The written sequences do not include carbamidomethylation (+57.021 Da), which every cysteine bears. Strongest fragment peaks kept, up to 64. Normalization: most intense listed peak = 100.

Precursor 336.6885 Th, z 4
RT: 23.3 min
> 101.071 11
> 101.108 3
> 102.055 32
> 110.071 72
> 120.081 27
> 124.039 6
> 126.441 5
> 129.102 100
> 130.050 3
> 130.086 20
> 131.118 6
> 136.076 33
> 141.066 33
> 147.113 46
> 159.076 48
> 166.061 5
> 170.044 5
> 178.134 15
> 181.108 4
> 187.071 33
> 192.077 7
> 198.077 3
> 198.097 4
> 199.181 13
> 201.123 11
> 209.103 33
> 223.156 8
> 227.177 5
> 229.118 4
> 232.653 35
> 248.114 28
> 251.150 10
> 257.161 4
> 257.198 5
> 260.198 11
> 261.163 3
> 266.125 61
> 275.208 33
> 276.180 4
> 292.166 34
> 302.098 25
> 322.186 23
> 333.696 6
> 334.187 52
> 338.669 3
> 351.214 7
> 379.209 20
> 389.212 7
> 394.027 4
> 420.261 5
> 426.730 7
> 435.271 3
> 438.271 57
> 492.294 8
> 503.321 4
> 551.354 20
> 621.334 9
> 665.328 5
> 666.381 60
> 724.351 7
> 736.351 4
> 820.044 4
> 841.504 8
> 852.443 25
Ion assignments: 101.071 = a2, 101.108 = imm(K), 102.055 = imm(E), 110.071 = imm(H), 129.102 = y1-18, 130.086 = y1-17, 136.076 = imm(Y), 147.113 = y1, 159.076 = internal GE-28, 181.108 = internal AH-28, 187.071 = internal GE, 199.181 = internal LL-28, 201.123 = internal DL-28, 209.103 = internal AH, 223.156 = internal HL-28, 227.177 = internal LL, 229.118 = internal DL, 248.114 = b3-18, 251.150 = internal HL, 257.198 = y2-18, 266.125 = b3, 275.208 = y2, 276.180 = y4^2, 292.166 = internal YK, 302.098 = internal GED, 322.186 = internal AHL, 333.696 = y5^2, 351.214 = a4, 379.209 = b4, 389.212 = y6-18^2, 420.261 = y3-18, 426.730 = y7^2, 435.271 = internal AHLL, 438.271 = y3, 492.294 = b5, 551.354 = y4, 666.381 = y5, 852.443 = y7
Assignment: GAHLLGEDLYKK - 99%
Modifications: none | Monoisotopic mass: 1342.7245 Da | Mass error: +0.3 ppm | Explained intensity: 77% | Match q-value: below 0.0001 | Protein: Cullin-1 (SMACR_07196, A0A8S8ZRM1) | Neutral mass: 1342.725 Da

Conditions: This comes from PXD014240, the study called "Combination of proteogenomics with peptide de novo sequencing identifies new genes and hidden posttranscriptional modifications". This sample is of Sordaria macrospora origin. Sample details: strain: R19027 (wild type); genotype: wild type; genome: PRJNA391581; material: mycelium; time: 7 days; medium: BMM liquid medium; method: trypsin digestion, pH 8. Digested with trypsin.